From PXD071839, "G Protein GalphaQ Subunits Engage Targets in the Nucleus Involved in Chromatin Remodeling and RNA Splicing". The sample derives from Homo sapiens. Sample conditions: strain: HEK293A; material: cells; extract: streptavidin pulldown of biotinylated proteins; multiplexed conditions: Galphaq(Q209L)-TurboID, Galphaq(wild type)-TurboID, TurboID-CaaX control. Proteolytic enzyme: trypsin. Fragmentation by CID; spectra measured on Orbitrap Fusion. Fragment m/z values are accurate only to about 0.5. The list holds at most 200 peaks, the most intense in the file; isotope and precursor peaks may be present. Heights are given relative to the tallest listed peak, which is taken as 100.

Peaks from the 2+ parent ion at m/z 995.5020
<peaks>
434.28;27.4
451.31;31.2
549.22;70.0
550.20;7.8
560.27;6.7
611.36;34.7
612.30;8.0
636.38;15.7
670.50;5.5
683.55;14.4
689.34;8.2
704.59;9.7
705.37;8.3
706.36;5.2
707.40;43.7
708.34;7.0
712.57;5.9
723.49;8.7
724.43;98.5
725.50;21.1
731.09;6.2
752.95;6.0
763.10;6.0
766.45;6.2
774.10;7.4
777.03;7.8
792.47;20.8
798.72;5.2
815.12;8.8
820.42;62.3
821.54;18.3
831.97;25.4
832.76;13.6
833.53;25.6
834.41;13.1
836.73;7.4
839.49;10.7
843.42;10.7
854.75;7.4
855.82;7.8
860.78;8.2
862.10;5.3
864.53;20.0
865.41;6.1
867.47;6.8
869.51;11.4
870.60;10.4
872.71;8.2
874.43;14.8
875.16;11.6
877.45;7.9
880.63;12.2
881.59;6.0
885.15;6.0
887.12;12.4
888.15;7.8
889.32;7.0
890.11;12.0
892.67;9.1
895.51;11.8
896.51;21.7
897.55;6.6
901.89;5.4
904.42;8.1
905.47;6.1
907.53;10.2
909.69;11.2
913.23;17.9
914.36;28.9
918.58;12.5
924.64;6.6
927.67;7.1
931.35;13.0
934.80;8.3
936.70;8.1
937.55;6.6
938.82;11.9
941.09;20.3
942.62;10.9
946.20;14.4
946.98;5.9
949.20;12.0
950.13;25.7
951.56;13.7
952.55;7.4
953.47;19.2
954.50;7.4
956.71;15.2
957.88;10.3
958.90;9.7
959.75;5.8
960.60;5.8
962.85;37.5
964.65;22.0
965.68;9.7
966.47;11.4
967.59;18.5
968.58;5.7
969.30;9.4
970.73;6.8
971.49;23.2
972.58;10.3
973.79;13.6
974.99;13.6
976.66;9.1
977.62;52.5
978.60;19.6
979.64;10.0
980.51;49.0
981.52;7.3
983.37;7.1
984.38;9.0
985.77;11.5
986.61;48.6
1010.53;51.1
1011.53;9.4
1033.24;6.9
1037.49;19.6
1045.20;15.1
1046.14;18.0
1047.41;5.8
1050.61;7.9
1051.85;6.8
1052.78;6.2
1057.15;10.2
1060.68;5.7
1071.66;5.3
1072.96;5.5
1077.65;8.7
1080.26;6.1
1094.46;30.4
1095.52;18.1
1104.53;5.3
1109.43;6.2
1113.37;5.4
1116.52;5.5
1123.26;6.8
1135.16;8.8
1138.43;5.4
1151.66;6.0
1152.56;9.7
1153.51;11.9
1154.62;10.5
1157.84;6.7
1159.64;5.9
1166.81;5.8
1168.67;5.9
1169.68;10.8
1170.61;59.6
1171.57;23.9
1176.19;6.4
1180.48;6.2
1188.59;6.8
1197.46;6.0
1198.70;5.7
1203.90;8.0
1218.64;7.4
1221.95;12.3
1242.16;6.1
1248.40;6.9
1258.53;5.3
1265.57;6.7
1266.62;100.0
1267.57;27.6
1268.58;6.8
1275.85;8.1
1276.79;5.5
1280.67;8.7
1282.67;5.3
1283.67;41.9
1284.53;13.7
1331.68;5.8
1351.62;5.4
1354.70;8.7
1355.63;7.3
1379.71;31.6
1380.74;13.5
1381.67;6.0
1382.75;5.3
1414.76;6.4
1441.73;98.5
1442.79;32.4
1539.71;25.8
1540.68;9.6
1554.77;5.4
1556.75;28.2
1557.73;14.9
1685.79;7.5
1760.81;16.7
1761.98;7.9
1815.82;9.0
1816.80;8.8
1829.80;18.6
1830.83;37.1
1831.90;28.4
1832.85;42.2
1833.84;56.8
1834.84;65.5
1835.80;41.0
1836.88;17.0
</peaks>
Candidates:
1. (tmtpro)-EDSALC(cam)GGGDIC(cam)K(tmtpro) [99%]
Modified residues: a TMTpro tag on the N-terminus, carbamidomethylation on C6, carbamidomethylation on C12 and a TMTpro tag on K13
Molecular formula: C69[13C]14H138N18[15N]4O29S2
Calculated monoisotopic mass: 1988.9793 Da
Error: +5.1 ppm
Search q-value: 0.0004
Protein: Pericentrin (PCNT, O95613)
Residues: 59-71
Organism: Homo sapiens
Precursor neutral mass: 1988.989 Da
Ion assignments:
434.28  b1
451.31  y1
549.22  b2
550.20  b2+i
611.36  y2
612.30  y2+i
636.38  b3
689.34  b4-H2O
707.40  b4
708.34  b4+i
724.43  y3
725.50  y3+i
792.47  a5
820.42  b5
821.54  b5+i
839.49  y4
896.51  y5
897.55  y5+i
953.47  y6
954.50  y6+i
980.51  b6
981.52  b6+i
986.61  p-H2O^2
1010.53  y7
1011.53  y7+i
1037.49  b7
1094.46  b8
1095.52  b8+i
1151.66  b9
1152.56  y8-H2O
1153.51  y8-NH3
1154.62  y8-NH3+i
1170.61  y8
1171.57  y8+i
1265.57  y9-H2O
1266.62  b10
1267.57  b10+i
1283.67  y9
1284.53  y9+i
1351.62  a11
1354.70  y10
1355.63  y10+i
1379.71  b11
1380.74  b11+i
1441.73  y11
1442.79  y11+i
1539.71  b12
1540.68  b12+i
1556.75  y12
1557.73  y12+i